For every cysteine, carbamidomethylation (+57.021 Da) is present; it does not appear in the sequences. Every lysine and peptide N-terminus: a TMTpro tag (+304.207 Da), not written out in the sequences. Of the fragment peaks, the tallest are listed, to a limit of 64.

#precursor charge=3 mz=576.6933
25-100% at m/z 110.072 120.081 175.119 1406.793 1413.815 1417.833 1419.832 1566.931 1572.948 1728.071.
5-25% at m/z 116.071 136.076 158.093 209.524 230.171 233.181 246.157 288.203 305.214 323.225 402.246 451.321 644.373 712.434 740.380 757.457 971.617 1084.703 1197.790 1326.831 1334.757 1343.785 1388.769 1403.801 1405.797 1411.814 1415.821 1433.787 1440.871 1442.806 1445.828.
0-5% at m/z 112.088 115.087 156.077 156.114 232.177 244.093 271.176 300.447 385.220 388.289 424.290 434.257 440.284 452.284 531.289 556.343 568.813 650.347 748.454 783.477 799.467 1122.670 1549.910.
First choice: FSKILENLR
Match confidence: 99%
Lower-ranked matches: none in contention
Elemental formula: C67[13C]14H136N16[15N]4O20
Calculated monoisotopic mass: 1727.0591 Da
Mass error: -0.6 ppm
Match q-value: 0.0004
Explained peaks: y1 (175.119); parent (1728.071); immonium F (120.081); y3 (402.246); b4 (1084.703); tag ion (305.214); b3 (971.617); b7 (1440.871); b6 (1326.831); y1-NH3 (158.093); y5 (644.373); y2 (288.203); b5 (1197.790); y6 (757.457); y3-NH3 (385.220); b1 (452.284); y4 (531.289); y2-NH3 (271.176); immonium R-NH3 (112.088); a1 (424.290)

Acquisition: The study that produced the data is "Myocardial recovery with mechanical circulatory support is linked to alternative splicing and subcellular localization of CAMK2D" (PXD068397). Species: Homo sapiens. The enzyme used for digestion was trypsin. Spectra from Q Exactive HF-X. Fragment m/z values are singly charged equivalents where a charge could be assigned, and as recorded otherwise.